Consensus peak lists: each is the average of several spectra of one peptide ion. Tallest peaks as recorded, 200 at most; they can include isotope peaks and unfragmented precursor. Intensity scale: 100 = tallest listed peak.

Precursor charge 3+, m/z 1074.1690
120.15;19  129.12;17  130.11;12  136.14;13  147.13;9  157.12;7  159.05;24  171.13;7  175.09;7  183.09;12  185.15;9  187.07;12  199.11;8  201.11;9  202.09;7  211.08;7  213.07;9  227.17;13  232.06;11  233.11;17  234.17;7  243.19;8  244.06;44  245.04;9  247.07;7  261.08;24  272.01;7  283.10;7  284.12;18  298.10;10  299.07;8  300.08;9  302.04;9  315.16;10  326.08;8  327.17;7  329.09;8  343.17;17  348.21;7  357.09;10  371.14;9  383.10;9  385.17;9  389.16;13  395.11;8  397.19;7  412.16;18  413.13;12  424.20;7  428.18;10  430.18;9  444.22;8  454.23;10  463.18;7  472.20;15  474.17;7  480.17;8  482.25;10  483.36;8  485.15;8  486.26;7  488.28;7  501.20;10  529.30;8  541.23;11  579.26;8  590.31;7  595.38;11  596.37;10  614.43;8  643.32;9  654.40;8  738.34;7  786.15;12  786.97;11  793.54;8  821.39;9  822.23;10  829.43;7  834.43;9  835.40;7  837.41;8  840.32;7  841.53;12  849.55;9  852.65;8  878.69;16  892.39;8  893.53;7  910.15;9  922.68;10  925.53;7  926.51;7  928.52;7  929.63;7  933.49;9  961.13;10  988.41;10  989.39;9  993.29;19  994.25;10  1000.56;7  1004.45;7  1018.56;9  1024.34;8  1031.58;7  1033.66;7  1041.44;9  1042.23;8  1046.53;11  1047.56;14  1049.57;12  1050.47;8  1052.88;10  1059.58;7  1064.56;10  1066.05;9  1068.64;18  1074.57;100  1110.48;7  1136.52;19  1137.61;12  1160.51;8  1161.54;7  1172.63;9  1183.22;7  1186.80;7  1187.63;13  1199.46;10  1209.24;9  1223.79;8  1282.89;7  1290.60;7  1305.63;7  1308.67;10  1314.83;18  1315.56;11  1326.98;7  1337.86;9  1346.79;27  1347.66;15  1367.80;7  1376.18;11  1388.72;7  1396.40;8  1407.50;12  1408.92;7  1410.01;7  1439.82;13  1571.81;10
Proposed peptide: WGVSVGNM[Oxidation]YLITGEHGDTDLEEM[Oxidation]LSGLHK (prob. 0.99)
PTMs: oxidation on M8 and oxidation on M23 | Explained intensity: 20% | From protein: Sucrose-phosphate synthase (SPS, P31927) | Position in protein: 979-1007 | Residues the ladder does not order: W1-G2, G6-M8, Y9-L10, I11-E14, H15-D17, T18-D19, E21-M23
Interpreted peaks: 129.12 (y1-H2O), 136.14 (imm. Y), 147.13 (y1), 159.05 (imm. W), 244.06 (b2), 284.12 (y2), 315.16 (a3), 343.17 (b3), 397.19 (y3), 412.16 (b4-H2O), 430.18 (b4), 454.23 (y4), 529.30 (b5), 541.23 (y5), 654.40 (y6), 849.55 (y15²⁺), 1049.57 (y19²⁺), 1059.58 (y9), 1172.63 (y10), 1187.63 (y21²⁺), 1346.79 (y24²⁺), 1388.72 (y12), 1396.40 (y25²⁺), 1439.82 (y26²⁺)

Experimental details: Sample from Zea mays. MS/MS fragmentation: HCD. The fragment scans are low resolution (about ±0.5 m/z).